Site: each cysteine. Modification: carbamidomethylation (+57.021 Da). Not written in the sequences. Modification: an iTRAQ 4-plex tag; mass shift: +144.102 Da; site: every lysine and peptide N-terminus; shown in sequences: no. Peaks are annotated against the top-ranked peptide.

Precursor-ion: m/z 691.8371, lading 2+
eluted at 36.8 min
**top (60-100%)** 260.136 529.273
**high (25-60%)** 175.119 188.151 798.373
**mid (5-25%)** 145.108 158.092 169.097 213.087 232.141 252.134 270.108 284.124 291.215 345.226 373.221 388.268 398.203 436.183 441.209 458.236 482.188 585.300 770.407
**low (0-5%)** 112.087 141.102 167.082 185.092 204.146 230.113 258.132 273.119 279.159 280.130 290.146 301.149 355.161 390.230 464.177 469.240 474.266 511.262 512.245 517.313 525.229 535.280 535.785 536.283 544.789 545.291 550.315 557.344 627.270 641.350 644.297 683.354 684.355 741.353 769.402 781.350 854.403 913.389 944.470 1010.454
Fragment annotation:
175.119	y1
290.146	y2
458.236	y4
529.273	y5
644.297	y6
741.353	y7
798.373	y8
1010.454	y10
260.136	b1
373.221	b2
585.300	b4
854.403	b7
158.092	y1-NH3
273.119	y2-NH3
441.209	y4-NH3
511.262	y5-H2O
512.245	y5-NH3
627.270	y6-NH3
781.350	y8-NH3
232.141	a1
345.226	a2
141.102	int(AP-CO)
169.097	int(AP)
185.092	int(PD-CO)
213.087	int(PD)
270.108	int(PDG)
284.124	int(PDA)
355.161	int(DAPA)
482.188	int(PDGPD)
112.087	imm. R-NH3
145.108	intact tag
ID: DLPDGPDAPADR
Reliability: 99%
Matched intensity: 75% | From protein: Synaptosomal-associated protein 29 (SNAP29, O95721) | Location: 30-41 | Residues the ladder does not order: P3-D4, P9-A10

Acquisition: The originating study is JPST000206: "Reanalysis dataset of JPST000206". Taxonomy: Homo sapiens. Quantitative phosphoproteomics comparing a metastatic clone of the colorectal cancer cell line HCT116 with its non-metastatic parent clone. Sample details: strain: HCT116; material: cells; extract: IMAC phosphopeptide enrichment; itraq mix: metastatic clone (116, 117) and non-metastatic parent clone (114, 115). The protein sample was treated with trypsin for digestion. Acquisition instrument: LTQ Orbitrap Velos.